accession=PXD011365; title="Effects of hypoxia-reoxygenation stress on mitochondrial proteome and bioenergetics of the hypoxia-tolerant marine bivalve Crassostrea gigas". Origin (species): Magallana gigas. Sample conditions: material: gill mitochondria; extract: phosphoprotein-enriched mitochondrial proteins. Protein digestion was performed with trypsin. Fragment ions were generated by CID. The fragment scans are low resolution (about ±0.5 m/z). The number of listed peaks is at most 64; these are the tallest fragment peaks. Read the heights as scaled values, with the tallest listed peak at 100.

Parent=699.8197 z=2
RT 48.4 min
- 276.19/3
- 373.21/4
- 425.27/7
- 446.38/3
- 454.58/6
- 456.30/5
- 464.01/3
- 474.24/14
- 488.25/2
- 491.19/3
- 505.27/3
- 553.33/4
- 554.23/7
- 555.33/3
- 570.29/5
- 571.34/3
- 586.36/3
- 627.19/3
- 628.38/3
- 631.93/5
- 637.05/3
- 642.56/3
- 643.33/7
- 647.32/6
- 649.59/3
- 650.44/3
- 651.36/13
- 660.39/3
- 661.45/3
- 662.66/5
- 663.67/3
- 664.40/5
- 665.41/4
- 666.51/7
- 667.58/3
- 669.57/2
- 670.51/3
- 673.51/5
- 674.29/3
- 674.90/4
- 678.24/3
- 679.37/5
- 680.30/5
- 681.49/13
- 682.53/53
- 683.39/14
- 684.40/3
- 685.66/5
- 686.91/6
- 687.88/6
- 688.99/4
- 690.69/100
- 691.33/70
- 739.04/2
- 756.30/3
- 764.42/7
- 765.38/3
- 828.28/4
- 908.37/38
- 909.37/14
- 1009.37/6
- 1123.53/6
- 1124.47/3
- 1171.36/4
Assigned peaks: 425.27 y3, 554.23 y4, 908.37 y7, 1009.37 y8, 505.27 y8++, 1123.53 y9, 276.19 b2, 491.19 b4, 373.21 b3-NH3, 474.24 b4-NH3, 570.29 b5-H2O, 828.28 b7-NH3, 690.69 precursor-H2O++, 555.33 y4 isotope, 909.37 y7 isotope, 1124.47 y9 isotope
Top candidate: QFNTPQEEYSR
Reliability: confident
Alternative assignments: nothing close
Modified residues: none | Chemical formula: C60H87N17O22 | Calculated mass: 1397.6212 Da | Bonds covered: 5 of 10 | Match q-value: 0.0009 | From protein: PDZ and LIM domain protein 5 (CGI_10019365, K1PN96) | Location: 160-170 | Precursor neutral mass: 1397.625 Da | Residues the ladder does not order: Q1-F2, P5-E7, Y9-R11